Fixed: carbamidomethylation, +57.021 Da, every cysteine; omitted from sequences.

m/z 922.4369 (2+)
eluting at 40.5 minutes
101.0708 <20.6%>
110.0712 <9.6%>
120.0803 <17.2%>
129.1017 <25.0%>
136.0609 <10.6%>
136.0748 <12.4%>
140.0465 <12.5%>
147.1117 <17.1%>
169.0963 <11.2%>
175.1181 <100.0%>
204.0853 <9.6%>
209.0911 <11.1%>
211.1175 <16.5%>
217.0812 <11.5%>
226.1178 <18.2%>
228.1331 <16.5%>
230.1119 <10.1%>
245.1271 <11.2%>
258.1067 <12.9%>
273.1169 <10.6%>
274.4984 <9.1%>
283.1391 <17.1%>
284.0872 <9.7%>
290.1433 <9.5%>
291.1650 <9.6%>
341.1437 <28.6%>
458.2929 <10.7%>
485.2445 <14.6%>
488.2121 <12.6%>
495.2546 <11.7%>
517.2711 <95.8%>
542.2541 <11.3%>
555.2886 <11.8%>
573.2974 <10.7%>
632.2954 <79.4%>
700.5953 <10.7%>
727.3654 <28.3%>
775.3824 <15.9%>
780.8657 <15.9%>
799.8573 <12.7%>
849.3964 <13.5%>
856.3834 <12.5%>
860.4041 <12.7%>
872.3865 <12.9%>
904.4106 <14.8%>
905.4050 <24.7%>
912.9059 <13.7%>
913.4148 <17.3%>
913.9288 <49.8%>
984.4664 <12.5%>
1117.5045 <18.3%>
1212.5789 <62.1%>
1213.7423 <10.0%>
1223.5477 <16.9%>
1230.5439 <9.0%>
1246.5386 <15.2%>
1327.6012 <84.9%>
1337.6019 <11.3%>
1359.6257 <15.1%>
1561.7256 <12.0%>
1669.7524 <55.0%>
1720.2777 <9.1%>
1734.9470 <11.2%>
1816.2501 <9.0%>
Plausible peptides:
- ARQELEQELDDLNDR - fairly high
Modified residues: none; Formula: C74H122N24O31; Calculated mass: 1842.8708 Da; Precursor error: -6.3 ppm; Backbone bonds with an ion: 8 of 14; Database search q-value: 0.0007
Peak annotations: 101.0708 is imm. Q; 175.1181 is y1; 211.1175 is b2-NH3; 228.1331 is internal LN; 230.1119 is internal QE-CO; 258.1067 is internal QE; 273.1169 is y2-NH3; 290.1433 is y2; 485.2445 is b4; 517.2711 is y4; 632.2954 is y5; 727.3654 is b6; 799.8573 is y13-H2O++; 860.4041 is y7; 913.9288 is precursor-NH3++; 984.4664 is b8; 1117.5045 is y9; 1212.5789 is b10; 1246.5386 is y10; 1327.6012 is b11; 1359.6257 is y11; 1669.7524 is b14

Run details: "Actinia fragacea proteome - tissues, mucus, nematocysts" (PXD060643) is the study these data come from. The sample originates from Actinia fragacea. Experimental condition: extract: SDT buffer protein extract, trypsin digest. For digestion, trypsin was used. Instrument = Q Exactive HF.